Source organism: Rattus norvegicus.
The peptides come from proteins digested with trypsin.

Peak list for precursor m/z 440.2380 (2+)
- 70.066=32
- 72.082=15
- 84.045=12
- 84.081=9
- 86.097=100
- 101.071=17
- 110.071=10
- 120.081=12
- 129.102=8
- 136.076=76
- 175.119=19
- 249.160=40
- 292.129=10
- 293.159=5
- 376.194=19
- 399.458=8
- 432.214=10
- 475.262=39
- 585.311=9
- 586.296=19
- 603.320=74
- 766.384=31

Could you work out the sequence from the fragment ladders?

With a charge of 2+, the precursor at m/z 440.2380 amounts to 878.461 Da as a neutral molecule.

Series: y; read from: C-terminus; start: water plus a proton (19.018):
y1 175.119: +156.101 = R
y3 376.194: +201.075 = maybe N + S; order not shown
y4 475.262: +99.068 = V
y5 603.320: +128.058 = Q
y6 766.384: +163.064 = Y
Mass difference, last y ion to MH+: 113.08 = L/I

Partial sequence: LYQV<201.075>R. Any L could be I.

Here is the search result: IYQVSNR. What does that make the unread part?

Gap 201.075 -> SN (201.075)
The peptide's calculated mass is 878.461 Da.

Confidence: high
What each peak is: 86.097 [imm L/I], 136.076 [imm Y], 603.320 [y(5)], 249.160 [a(2)], 475.262 [y(4)], 766.384 [y(6)], 586.296 [y(5)-NH3], 175.119 [y(1)], 376.194 [y(3)], 101.071 [imm Q], 72.082 [imm V], 84.045 [imm Q-NH3], 292.129 [internal-YQ], 585.311 [y(5)-H2O], 293.159 [y(5)-H2O^2+]